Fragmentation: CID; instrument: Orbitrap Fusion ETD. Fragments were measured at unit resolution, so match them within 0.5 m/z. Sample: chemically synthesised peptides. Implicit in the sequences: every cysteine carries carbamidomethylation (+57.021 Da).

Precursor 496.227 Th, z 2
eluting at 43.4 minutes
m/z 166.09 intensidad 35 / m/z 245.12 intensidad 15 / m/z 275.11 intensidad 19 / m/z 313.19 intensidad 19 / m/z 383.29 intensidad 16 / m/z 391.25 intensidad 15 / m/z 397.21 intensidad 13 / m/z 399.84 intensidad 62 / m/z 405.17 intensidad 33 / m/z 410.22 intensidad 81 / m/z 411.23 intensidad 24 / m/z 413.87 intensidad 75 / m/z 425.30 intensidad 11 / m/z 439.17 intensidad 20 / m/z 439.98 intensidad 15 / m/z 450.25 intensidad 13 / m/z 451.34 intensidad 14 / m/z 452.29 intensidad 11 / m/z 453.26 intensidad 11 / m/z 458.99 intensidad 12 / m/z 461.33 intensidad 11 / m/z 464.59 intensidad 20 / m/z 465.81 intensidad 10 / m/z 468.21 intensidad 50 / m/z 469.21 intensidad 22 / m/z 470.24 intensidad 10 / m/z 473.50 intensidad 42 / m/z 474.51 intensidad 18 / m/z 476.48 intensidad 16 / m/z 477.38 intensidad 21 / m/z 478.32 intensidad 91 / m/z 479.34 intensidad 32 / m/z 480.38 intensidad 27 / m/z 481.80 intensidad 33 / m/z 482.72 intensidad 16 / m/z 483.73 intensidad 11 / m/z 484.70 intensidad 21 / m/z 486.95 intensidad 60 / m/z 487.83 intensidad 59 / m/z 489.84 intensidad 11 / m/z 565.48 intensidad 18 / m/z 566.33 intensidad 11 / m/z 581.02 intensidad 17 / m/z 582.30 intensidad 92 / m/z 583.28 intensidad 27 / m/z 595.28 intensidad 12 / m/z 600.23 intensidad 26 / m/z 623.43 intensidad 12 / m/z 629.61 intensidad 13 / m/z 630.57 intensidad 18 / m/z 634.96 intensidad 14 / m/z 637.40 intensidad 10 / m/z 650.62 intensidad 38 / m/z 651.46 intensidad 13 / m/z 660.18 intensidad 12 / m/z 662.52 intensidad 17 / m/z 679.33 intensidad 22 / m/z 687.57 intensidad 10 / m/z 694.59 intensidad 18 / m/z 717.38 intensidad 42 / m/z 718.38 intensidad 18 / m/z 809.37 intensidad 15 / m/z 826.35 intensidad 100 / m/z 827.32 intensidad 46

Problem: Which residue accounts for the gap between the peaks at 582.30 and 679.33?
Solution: For a gap of 97.03, the match is proline (P), with residue mass 97.05.

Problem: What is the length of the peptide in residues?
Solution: The peptide has 8 residues.

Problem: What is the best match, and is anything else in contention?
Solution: NCGHIPFF
Posterior probability: 0.99
Alternatives: none in contention

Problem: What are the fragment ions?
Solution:
ion	m/z
b7	826.35
b5	582.30
y3	410.22
b7 2+	413.87
prec-H2O 2+	486.95
b7 13C	827.32
y6	717.38
y1	166.09
b5 13C	583.28
y3 13C	411.23
b6	679.33
y7 2+	439.17
y2	313.19
b2	275.11
y6 13C	718.38
b7-NH3	809.37

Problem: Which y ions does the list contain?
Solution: y1, y2, y3, y6 and y7.

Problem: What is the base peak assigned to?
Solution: The peak at m/z 826.35 belongs to b7, i.e. the first 7 residues (NCGHIPF), charge 1+.

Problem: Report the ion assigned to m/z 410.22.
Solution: What appears at m/z 410.22 is y3, namely the last 3 residues (PFF), charge 1+.

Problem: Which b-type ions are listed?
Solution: b2, b5, b6 and b7.